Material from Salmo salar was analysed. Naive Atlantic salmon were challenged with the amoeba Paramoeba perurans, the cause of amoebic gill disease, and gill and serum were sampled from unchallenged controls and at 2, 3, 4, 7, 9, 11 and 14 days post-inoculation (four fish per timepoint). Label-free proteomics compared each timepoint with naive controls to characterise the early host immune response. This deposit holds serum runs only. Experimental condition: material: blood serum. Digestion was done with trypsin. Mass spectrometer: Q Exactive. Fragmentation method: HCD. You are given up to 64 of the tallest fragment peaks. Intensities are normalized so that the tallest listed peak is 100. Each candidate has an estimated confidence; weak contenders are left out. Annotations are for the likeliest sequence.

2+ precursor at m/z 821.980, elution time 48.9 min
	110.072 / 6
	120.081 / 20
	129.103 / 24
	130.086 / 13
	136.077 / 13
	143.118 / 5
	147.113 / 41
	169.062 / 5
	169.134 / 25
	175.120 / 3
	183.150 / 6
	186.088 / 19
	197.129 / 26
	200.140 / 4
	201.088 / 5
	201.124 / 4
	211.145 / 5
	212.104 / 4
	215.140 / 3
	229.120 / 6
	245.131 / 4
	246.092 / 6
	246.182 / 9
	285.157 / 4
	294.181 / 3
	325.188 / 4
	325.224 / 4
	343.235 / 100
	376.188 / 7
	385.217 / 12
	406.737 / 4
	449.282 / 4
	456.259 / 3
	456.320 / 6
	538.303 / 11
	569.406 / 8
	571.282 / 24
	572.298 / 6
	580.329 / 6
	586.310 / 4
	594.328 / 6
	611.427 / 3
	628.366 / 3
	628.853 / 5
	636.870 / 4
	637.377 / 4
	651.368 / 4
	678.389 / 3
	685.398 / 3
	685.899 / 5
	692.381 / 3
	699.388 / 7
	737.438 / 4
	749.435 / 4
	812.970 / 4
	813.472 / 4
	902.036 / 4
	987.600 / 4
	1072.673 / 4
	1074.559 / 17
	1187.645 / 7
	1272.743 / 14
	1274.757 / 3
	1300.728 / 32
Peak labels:
* 343.235 = y3
* 147.113 = y1
* 1300.728 = b11
* 197.129 = PV internal
* 169.134 = PV-CO internal
* 129.103 = y1-H2O
* 571.282 = b5
* 120.081 = F immonium
* 1074.559 = b9
* 1272.743 = a11
* 130.086 = y1-NH3
* 385.217 = b3
* 246.182 = y2
* 569.406 = y5
* 376.188 = IFD internal
* 699.388 = b6
* 1187.645 = b10
* 456.320 = y4
* 229.120 = LD internal
* 594.328 = b10 2+
* 183.150 = LP-CO internal
* 211.145 = LP internal
* 813.472 = prec-NH3 2+
* 325.224 = y3-H2O
* 201.124 = LD-CO internal
* 1072.673 = y9
* 406.737 = b7 2+
* 812.970 = prec-H2O 2+
* 456.259 = b4
* 678.389 = y12-H2O 2+
Plausible peptides:
1. RLDADKIFDLLPVK (0.99)
Elemental formula: C76H127N19O21; Monoisotopic mass: 1641.9454 Da; Explained intensity: 72%; Cleavages seen: 10 of 13; Precursor neutral mass: 1641.945 Da; Order not shown by the fragments: R1-D3, F8-D9